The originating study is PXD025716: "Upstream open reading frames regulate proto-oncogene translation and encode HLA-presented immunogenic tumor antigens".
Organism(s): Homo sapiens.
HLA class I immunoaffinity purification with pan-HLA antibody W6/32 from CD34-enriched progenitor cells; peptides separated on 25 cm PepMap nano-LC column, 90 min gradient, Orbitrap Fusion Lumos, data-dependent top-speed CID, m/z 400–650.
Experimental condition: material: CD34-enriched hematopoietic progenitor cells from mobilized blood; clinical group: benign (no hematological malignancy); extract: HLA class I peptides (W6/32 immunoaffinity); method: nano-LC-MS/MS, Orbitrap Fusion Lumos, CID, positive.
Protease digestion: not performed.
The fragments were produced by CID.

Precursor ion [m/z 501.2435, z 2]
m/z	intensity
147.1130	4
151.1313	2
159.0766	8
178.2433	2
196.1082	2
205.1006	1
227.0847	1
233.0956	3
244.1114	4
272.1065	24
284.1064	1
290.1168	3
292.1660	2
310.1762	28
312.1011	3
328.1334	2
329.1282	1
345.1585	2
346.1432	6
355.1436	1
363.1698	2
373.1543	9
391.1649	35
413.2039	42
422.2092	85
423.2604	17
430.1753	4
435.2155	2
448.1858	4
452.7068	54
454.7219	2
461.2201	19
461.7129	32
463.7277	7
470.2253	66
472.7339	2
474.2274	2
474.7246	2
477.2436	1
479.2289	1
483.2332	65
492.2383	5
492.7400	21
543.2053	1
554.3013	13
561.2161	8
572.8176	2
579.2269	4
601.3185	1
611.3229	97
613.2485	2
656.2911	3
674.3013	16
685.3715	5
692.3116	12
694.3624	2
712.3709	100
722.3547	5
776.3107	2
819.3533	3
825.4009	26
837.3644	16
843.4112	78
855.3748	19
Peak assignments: [(147.1130, "y_1"), (310.1762, "y_2"), (423.2604, "y_3"), (554.3013, "y_4"), (611.3229, "y_5"), (712.3709, "y_6"), (843.4112, "y_7"), (422.2092, "y_7^2"), (472.7339, "y_8^2"), (159.0766, "b_2"), (290.1168, "b_3"), (391.1649, "b_4"), (448.1858, "b_5"), (579.2269, "b_6"), (692.3116, "b_7"), (855.3748, "b_8"), (292.1660, "y_2-18"), (694.3624, "y_6-18"), (825.4009, "y_7-18"), (413.2039, "y_7-18^2"), (463.7277, "y_8-18^2"), (272.1065, "b_3-18"), (373.1543, "b_4-18"), (430.1753, "b_5-18"), (561.2161, "b_6-18"), (674.3013, "b_7-18"), (837.3644, "b_8-18"), (363.1698, "a_4"), (492.2383, "p-18^2"), (205.1006, "int TM-28"), (233.0956, "int TM")]
Putative peptide: GTMTGMLYK (prob. 99%)
Mods: none | Chemical formula: C43H72N10O13S2 | Monoisotopic mass: 1000.4722 Da | Explained intensity: 68% | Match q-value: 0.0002 | Residues whose order the peaks leave open: none